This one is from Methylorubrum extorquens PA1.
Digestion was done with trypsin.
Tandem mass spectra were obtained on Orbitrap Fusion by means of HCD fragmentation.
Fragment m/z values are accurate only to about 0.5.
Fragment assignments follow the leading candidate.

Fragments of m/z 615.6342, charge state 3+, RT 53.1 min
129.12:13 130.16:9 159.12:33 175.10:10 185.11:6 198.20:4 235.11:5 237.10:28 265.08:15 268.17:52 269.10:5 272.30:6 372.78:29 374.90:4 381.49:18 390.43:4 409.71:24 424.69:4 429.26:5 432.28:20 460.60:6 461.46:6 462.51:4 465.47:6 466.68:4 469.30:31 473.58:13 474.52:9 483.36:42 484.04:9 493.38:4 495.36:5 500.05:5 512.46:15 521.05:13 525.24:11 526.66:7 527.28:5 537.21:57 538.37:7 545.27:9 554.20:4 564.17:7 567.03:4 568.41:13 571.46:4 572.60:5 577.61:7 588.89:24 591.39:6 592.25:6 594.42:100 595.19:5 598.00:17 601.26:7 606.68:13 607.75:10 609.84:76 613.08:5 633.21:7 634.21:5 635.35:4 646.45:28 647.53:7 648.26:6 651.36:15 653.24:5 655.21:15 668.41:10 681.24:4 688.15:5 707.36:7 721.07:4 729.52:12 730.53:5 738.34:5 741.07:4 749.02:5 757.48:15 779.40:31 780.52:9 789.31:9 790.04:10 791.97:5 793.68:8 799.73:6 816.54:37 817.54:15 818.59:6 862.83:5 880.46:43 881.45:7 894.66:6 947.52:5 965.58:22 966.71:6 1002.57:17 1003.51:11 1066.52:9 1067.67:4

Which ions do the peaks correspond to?
- immonium W, 159.12
- y1, 175.10
- b2, 268.17
- b7(2+), 390.43
- y3, 432.28
- b8(2+), 483.36
- b5, 537.21
- b5 isotope, 538.37
- y4, 545.27
- y9-H2O(2+), 588.89
- y9(2+), 598.00
- precursor-H2O(3+), 609.84
- y5, 646.45
- y5 isotope, 647.53
- b6, 651.36
- y10(2+), 655.21
- b12(2+), 707.36
- y12(2+), 741.07
- b7, 779.40
- b7 isotope, 780.52
- y13(2+), 789.31
- y7, 880.46
- y7 isotope, 881.45
- b8-H2O, 947.52
- b8, 965.58
- b8 isotope, 966.71
- y8, 1066.52
- y8 isotope, 1067.67

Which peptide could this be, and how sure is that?
[Gln->pyro-Glu]-QRPGDNKWSM[Oxidation]TIWAR (almost certain)